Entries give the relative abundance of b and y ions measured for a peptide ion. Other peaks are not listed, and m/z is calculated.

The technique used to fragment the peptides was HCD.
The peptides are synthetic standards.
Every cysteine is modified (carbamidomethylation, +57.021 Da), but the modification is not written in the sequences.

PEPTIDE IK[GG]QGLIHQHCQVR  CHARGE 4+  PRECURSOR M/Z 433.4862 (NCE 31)
<p m="175.119" h="25"/> = y(1)
<p m="274.187" h="12"/> = y(2)
<p m="281.642" h="14"/> = y(4)^2
<p m="322.156" h="20"/> = y(7)^3
<p m="350.171" h="7"/> = y(5)^2
<p m="356.229" h="7"/> = b(2)
<p m="359.851" h="8"/> = y(8)^3
<p m="402.246" h="19"/> = y(3)
<p m="414.201" h="9"/> = y(6)^2
<p m="416.552" h="6"/> = y(10)^3
<p m="459.239" h="6"/> = y(11)^3
<p m="482.730" h="100"/> = y(7)^2
<p m="484.288" h="5"/> = b(3)
<p m="539.272" h="39"/> = y(8)^2
<p m="539.951" h="29"/> = y(12)^3
<p m="541.309" h="17"/> = b(4)
<p m="562.277" h="40"/> = y(4)
<p m="585.331" h="6"/> = b(9)^2
<p m="595.814" h="8"/> = y(9)^2
<p m="624.325" h="79"/> = y(10)^2
<p m="654.393" h="15"/> = b(5)
<p m="688.354" h="24"/> = y(11)^2
<p m="699.336" h="43"/> = y(5)
<p m="827.394" h="23"/> = y(6)
<p m="964.453" h="5"/> = y(7)

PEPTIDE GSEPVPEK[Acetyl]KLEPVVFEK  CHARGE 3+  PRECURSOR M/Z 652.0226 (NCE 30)
<p m="145.061" h="7"/> = b(2)
<p m="147.113" h="9"/> = y(1)
<p m="274.103" h="1"/> = b(3)
<p m="276.155" h="5"/> = y(2)
<p m="359.710" h="4"/> = y(6)^2
<p m="371.156" h="2"/> = b(4)
<p m="423.224" h="12"/> = y(3)
<p m="424.232" h="4"/> = y(7)^2
<p m="470.225" h="3"/> = b(5)
<p m="522.292" h="5"/> = y(4)
<p m="621.361" h="1"/> = y(5)
<p m="629.874" h="7"/> = y(10)^2
<p m="718.413" h="17"/> = y(6)
<p m="742.922" h="100"/> = y(12)^2
<p m="792.456" h="10"/> = y(13)^2
<p m="840.982" h="28"/> = y(14)^2
<p m="847.456" h="4"/> = y(7)
<p m="960.540" h="6"/> = y(8)
<p m="1088.635" h="4"/> = y(9)
<p m="1258.741" h="3"/> = y(10)
<p m="1484.836" h="3"/> = y(12)

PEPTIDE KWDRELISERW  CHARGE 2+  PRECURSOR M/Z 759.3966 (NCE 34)
<p m="205.097" h="18"/> = y(1)
<p m="361.198" h="45"/> = y(2)
<p m="544.796" h="100"/> = y(8)^2
<p m="577.273" h="18"/> = y(4)
<p m="586.310" h="18"/> = b(4)
<p m="602.309" h="18"/> = y(9)^2
<p m="657.352" h="64"/> = b(10)^2
<p m="690.357" h="18"/> = y(5)
<p m="695.349" h="18"/> = y(10)^2
<p m="715.352" h="9"/> = b(5)
<p m="803.441" h="27"/> = y(6)
<p m="828.436" h="9"/> = b(6)
<p m="932.484" h="18"/> = y(7)
<p m="941.520" h="18"/> = b(7)
<p m="1157.595" h="27"/> = b(9)

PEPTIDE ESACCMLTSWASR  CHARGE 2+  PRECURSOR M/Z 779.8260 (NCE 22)
<p m="175.119" h="9"/> = y(1)
<p m="217.082" h="2"/> = b(2)
<p m="262.151" h="29"/> = y(2)
<p m="288.119" h="5"/> = b(3)
<p m="333.188" h="44"/> = y(3)
<p m="448.150" h="13"/> = b(4)
<p m="519.267" h="36"/> = y(4)
<p m="556.255" h="3"/> = y(9)^2
<p m="606.299" h="69"/> = y(5)
<p m="608.180" h="7"/> = b(5)
<p m="636.270" h="41"/> = y(10)^2
<p m="671.789" h="32"/> = y(11)^2
<p m="707.347" h="100"/> = y(6)
<p m="739.221" h="11"/> = b(6)
<p m="820.431" h="53"/> = y(7)
<p m="852.305" h="16"/> = b(7)
<p m="951.472" h="39"/> = y(8)
<p m="953.353" h="10"/> = b(8)
<p m="1111.502" h="41"/> = y(9)
<p m="1271.533" h="13"/> = y(10)
<p m="1297.501" h="2"/> = b(11)
<p m="1342.570" h="2"/> = y(11)

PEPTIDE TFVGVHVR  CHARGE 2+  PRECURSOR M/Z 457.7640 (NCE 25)
<p m="175.119" h="4"/> = y(1)
<p m="249.123" h="60"/> = b(2)
<p m="274.187" h="3"/> = y(2)
<p m="284.172" h="7"/> = y(5)^2
<p m="333.706" h="41"/> = y(6)^2
<p m="348.192" h="7"/> = b(3)
<p m="405.213" h="3"/> = b(4)
<p m="407.240" h="14"/> = y(7)^2
<p m="411.246" h="13"/> = y(3)
<p m="504.282" h="1"/> = b(5)
<p m="510.315" h="7"/> = y(4)
<p m="567.336" h="78"/> = y(5)
<p m="641.341" h="1"/> = b(6)
<p m="666.405" h="100"/> = y(6)
<p m="740.409" h="1"/> = b(7)
<p m="813.473" h="4"/> = y(7)

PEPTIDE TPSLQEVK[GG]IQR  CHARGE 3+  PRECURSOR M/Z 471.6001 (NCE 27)
<p m="175.119" h="19"/> = y(1)
<p m="199.108" h="24"/> = b(2)
<p m="208.634" h="4"/> = y(3)^2
<p m="286.140" h="5"/> = b(3)
<p m="303.178" h="45"/> = y(2)
<p m="329.703" h="26"/> = y(4)^2
<p m="379.238" h="16"/> = y(5)^2
<p m="399.224" h="9"/> = b(4)
<p m="416.262" h="100"/> = y(3)
<p m="443.759" h="2"/> = y(6)^2
<p m="499.269" h="18"/> = b(8)^2
<p m="507.788" h="9"/> = y(7)^2
<p m="527.282" h="19"/> = b(5)
<p m="564.330" h="7"/> = y(8)^2
<p m="607.846" h="26"/> = y(9)^2
<p m="656.325" h="51"/> = b(6)
<p m="658.399" h="81"/> = y(4)
<p m="755.393" h="20"/> = b(7)
<p m="757.468" h="16"/> = y(5)
<p m="886.510" h="15"/> = y(6)
<p m="997.531" h="6"/> = b(8)
<p m="1014.569" h="7"/> = y(7)

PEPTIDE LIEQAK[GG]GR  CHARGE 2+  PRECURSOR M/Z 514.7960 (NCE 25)
<p m="227.175" h="36"/> = b(2)
<p m="232.140" h="11"/> = y(2)
<p m="356.218" h="9"/> = b(3)
<p m="401.712" h="28"/> = y(6)^2
<p m="458.254" h="14"/> = y(7)^2
<p m="474.278" h="14"/> = y(3)
<p m="484.277" h="4"/> = b(4)
<p m="545.315" h="19"/> = y(4)
<p m="673.374" h="28"/> = y(5)
<p m="797.452" h="4"/> = b(6)
<p m="802.417" h="100"/> = y(6)
<p m="915.501" h="6"/> = y(7)

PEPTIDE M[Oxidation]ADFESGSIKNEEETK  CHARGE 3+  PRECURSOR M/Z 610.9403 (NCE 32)
<p m="147.113" h="35"/> = y(1)
<p m="219.080" h="54"/> = b(2)
<p m="248.160" h="85"/> = y(2)
<p m="334.107" h="24"/> = b(3)
<p m="377.203" h="12"/> = y(3)
<p m="439.217" h="16"/> = y(7)^2
<p m="481.175" h="4"/> = b(4)
<p m="495.759" h="7"/> = y(8)^2
<p m="506.246" h="15"/> = y(4)
<p m="539.275" h="7"/> = y(9)^2
<p m="567.786" h="21"/> = y(10)^2
<p m="610.218" h="3"/> = b(5)
<p m="611.302" h="100"/> = y(11)^2
<p m="635.288" h="11"/> = y(5)
<p m="663.288" h="2"/> = b(12)^2
<p m="675.823" h="37"/> = y(12)^2
<p m="749.331" h="100"/> = y(6)
<p m="806.870" h="69"/> = y(14)^2
<p m="842.389" h="29"/> = y(15)^2
<p m="877.426" h="34"/> = y(7)
<p m="990.510" h="9"/> = y(8)
<p m="1077.542" h="6"/> = y(9)
<p m="1134.564" h="10"/> = y(10)
<p m="1221.596" h="15"/> = y(11)
<p m="1350.638" h="3"/> = y(12)

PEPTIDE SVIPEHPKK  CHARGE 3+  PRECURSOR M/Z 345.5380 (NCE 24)
<p m="147.113" h="7"/> = y(1)
<p m="187.108" h="20"/> = b(2)
<p m="255.163" h="2"/> = y(4)^2
<p m="275.208" h="2"/> = y(2)
<p m="300.192" h="1"/> = b(3)
<p m="368.211" h="100"/> = y(6)^2
<p m="372.261" h="10"/> = y(3)
<p m="424.753" h="40"/> = y(7)^2
<p m="509.319" h="8"/> = y(4)
<p m="638.362" h="7"/> = y(5)
<p m="735.415" h="33"/> = y(6)